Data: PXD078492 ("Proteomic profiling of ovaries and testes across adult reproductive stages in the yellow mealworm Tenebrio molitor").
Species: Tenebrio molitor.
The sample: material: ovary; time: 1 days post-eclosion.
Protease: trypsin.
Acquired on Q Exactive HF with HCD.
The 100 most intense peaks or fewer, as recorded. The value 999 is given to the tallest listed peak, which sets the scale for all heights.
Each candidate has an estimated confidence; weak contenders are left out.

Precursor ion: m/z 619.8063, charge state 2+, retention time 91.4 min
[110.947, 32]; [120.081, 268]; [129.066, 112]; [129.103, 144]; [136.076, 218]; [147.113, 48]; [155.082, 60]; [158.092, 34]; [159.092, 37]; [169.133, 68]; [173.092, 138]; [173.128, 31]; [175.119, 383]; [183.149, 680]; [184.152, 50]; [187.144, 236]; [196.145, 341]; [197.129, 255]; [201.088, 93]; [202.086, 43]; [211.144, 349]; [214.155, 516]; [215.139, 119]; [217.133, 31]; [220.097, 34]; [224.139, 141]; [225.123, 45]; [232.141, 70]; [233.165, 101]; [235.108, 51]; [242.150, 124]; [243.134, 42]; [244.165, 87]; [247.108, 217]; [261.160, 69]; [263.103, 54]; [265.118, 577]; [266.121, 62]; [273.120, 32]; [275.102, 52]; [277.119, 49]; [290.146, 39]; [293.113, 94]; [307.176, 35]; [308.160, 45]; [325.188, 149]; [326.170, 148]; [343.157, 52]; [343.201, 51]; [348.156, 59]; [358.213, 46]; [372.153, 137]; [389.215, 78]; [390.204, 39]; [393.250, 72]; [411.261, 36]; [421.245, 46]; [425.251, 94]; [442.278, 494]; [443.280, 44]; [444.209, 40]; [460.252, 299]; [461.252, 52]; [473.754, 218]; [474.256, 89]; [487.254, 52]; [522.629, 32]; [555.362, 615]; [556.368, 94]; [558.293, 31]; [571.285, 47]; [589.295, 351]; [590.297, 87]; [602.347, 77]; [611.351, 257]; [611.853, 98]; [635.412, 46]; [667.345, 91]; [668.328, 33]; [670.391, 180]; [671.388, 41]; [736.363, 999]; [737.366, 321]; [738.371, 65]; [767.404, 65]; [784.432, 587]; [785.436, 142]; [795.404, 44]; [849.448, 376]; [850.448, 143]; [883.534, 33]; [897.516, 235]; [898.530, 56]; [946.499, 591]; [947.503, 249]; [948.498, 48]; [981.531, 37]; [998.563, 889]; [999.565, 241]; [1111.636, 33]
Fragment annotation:
ion	m/z
y1 +R	175.119
y2 +D	290.146
y3 +V	389.215
y4 +A	460.252
y5 +E	589.295
y6 +F	736.363
y7 +L	849.448
y8 +P	946.499
y8++	473.754
b2 +EY	293.113
y1-NH3	158.092
y2-NH3	273.120
y5-H2O	571.285
b2-H2O	275.102
b3-H2O	372.153
a2	265.118
int. FEA	348.156
int. PLF	358.213
int. LFE	390.204
int. PLFE	487.254
int. PLFEA	558.293
F immonium	120.081
Y immonium	136.076
a2 M+1	266.121
y4 M+1	461.252
y8++ M+1	474.256
y5 M+1	590.297
y6 M+1	737.366
y6 M+2	738.371
y7 M+1	850.448
y8 M+1	947.503
y8 M+2	948.498
Candidates:
- EYPLFEAVDR (prob. 0.99)
Mods: none | Elemental formula: C57H83N13O18 | Error: +0.1 ppm | Intensity explained: 39% | Cleavages seen: 8 of 9 | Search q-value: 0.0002 | From protein: Cytosol aminopeptidase domain-containing protein (GEV33_010855, A0A8J6HD87) | Measured neutral mass: 1237.598 Da | Order not fixed by the main ion series: E1-Y2